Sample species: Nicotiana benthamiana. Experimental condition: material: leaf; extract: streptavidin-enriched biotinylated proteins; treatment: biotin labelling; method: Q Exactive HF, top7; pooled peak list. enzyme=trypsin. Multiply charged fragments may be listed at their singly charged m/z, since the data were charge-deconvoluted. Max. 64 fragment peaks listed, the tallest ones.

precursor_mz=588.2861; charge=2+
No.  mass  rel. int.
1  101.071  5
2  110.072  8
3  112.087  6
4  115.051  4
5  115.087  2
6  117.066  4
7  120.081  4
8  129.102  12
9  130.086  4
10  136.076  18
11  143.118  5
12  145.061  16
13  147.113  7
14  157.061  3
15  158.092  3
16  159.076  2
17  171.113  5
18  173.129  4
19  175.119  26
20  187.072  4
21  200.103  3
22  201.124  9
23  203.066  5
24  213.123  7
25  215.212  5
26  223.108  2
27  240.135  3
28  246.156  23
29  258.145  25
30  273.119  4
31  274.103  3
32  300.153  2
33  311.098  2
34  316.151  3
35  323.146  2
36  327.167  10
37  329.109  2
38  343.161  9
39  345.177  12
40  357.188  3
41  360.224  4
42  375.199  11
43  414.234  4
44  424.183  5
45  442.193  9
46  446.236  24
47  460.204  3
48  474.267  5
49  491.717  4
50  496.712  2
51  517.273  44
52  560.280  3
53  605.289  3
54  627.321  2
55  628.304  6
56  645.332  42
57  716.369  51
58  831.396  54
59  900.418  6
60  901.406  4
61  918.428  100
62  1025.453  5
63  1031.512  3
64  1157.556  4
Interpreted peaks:
- 175.119: y1
- 246.156: y2
- 375.199: y3
- 446.236: y4
- 517.273: y5
- 645.332: y6
- 716.369: y7
- 831.396: y8
- 918.428: y9
- 1031.512: y10
- 145.061: b2
- 258.145: b3
- 345.177: b4
- 460.204: b5
- 158.092: y1-17
- 357.188: y3-18
- 628.304: y6-17
- 900.418: y9-18
- 901.406: y9-17
- 240.135: b3-18
- 327.167: b4-18
- 442.193: b5-18
- 117.066: a2
- 143.118: int GL-28
- 159.076: int DA-28
- 171.113: int GL
- 173.129: int LS-28
- 187.072: int DA
- 200.103: int AQ
- 201.124: int LS
- 203.066: int SD
- 274.103: int SDA
- 316.151: int LSD
- 343.161: int AAQ(deam)A
- 101.071: immonium Q
- 112.087: immonium R-17
ID: SGLSDAQAAQ(deam)AR - high
Matched intensity: 81% | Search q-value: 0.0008 | Neutral mass: 1174.558 Da